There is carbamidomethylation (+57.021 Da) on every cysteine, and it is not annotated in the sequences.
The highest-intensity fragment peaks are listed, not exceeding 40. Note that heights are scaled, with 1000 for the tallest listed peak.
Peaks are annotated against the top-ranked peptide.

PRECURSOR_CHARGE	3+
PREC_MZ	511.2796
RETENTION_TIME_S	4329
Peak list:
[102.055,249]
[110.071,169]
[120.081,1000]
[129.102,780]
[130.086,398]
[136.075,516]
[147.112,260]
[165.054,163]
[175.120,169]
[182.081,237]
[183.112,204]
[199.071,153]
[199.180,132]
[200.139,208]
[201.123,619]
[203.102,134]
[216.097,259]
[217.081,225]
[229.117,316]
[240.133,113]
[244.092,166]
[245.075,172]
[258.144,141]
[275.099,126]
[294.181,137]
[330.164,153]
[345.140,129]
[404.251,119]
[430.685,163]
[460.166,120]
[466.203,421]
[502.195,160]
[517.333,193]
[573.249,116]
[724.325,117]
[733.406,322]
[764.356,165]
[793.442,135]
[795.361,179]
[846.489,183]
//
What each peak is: 129.102 y1-H2O, 201.123 a2, 130.086 y1-NH3, 733.406 y6, 229.117 b2, 147.112 y1, 102.055 imm. E, 517.333 y4, 846.489 y7, 330.164 b3, 258.144 y2-H2O, 345.140 internal TNE, 460.166 internal DTNE, 404.251 y3, 573.249 b5
Best candidate: IDTNELITDLKEK (99%)
Precursor error: +1.9 ppm | Share of listed intensity explained: 42% | Bonds covered: 8 of 12 | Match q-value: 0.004 | Cleavage: one end was not made by the enzyme

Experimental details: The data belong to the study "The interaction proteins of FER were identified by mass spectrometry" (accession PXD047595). The biological source of the sample is Arabidopsis thaliana. The sample: genotype: FER-GFP transgenic; treatment: FER-GFP pull-down. The protease used was trypsin. Data were collected with HCD fragmentation on Q Exactive Plus.